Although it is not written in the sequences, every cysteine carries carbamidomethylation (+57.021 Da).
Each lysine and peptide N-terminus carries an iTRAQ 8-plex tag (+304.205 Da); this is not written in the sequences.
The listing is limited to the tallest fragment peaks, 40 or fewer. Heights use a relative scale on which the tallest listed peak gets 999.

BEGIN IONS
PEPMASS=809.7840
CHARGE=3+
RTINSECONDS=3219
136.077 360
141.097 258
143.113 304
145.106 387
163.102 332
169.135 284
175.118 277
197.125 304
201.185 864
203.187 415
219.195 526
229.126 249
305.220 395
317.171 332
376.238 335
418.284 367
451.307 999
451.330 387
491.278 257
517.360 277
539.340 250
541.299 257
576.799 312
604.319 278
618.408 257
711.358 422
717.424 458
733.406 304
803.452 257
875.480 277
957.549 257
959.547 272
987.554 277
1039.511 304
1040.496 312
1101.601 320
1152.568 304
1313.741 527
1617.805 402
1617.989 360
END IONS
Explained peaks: [(136.077, "imm. Y"), (491.278, "b2"), (711.358, "b4"), (1039.511, "b7"), (1152.568, "b8")]
Candidate: ADGYVDNLAEAVDLLLK (very likely, 90%)
Modified residues: only the fixed ones | Chemical formula: C95[13C]14H179N25[15N]2O34 | Monoisotopic mass: 2426.3518 Da | Precursor error: -8.9 ppm | Cleavages seen: 4 of 16 | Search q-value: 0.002 | Taxon: Felis catus | Measured neutral mass: 2426.330 Da | Residues whose order the peaks leave open: A1-D2, G3-Y4, V5-N7, A9-K17

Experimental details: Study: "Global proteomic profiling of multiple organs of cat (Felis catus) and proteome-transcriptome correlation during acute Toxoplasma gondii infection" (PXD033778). Organism(s): Felis catus. Tissue lysed in urea/thiourea, trypsin digestion, 8-plex iTRAQ labelling, SCX into 20 fractions, nanoLC on C18, TripleTOF 5600 data-dependent acquisition. Recorded for this sample: time: 7 days post-infection. The proteins were cleaved with trypsin. The instrument in this experiment was TripleTOF 5600.